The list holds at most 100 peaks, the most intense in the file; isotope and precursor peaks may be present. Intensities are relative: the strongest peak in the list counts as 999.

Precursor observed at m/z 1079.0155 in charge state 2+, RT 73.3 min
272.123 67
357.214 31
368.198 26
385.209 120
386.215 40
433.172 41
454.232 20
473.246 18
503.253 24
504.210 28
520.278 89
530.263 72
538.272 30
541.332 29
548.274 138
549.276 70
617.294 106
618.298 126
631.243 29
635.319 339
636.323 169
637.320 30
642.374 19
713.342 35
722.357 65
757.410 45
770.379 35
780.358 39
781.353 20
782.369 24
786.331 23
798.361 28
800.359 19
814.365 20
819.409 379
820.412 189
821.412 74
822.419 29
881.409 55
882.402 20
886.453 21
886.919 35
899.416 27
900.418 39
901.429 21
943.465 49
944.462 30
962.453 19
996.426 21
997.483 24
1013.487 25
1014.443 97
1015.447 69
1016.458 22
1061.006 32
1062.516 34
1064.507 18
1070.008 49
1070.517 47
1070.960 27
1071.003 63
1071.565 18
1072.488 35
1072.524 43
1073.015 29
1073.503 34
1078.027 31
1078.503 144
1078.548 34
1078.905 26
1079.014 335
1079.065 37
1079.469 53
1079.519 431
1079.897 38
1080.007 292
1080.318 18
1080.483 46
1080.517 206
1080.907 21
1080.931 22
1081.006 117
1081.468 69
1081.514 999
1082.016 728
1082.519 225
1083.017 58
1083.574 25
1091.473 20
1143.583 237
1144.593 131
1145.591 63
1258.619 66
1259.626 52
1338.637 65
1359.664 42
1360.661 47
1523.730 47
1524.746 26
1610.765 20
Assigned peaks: 538.272: y4, 635.319: y5 +P, 722.357: y6 +S, 819.409: y7 +P, 1143.583: y10 +PNL, 1258.619: y11 +D, 1359.664: y12 +T, 886.919: y15^2 +YSY, 943.465: y16^2 +L, 272.123: b3 +EAA, 385.209: b4 +L, 548.274: b5 +Y, 798.361: b7 +SY, 899.416: b8 +T, 1014.443: b9 +D, 1338.637: b12 +PNL, 618.298: y5-17, 530.263: b5-18, 617.294: b6-18, 780.358: b7-18, 881.409: b8-18, 996.426: b9-18, 357.214: a4, 520.278: a5, 770.379: a7, 1070.008: parent-18^2, 1079.014: parent^2, 386.215: b4 13C, 549.276: b5 13C, 636.323: y5 13C, 637.320: y5 13C2, 820.412: y7 13C, 821.412: y7 13C2, 822.419: y7 13C3, 1015.447: b9 13C, 1016.458: b9 13C2, 1070.517: parent-18^2 13C, 1079.519: parent^2 13C, 1144.593: y10 13C, 1145.591: y10 13C2, 1259.626: y11 13C, 1360.661: y12 13C
Rank 1: EAALYSYTDPNLPSPPYMK (99%)
Elemental formula: C99H145N21O31S
Calculated monoisotopic mass: 2156.0136 Da
Backbone bonds with an ion: 10 of 18
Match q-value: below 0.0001
Stretches of unproven order: E1-A3, S6-Y7, P10-L12, P16-K19

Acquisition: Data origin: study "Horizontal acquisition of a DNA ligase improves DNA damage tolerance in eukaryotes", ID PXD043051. Taxonomy: Adineta vaga. The sample: material: whole animal soluble protein extract. The digest was prepared with trypsin. Mass spectrometer used: timsTOF Pro.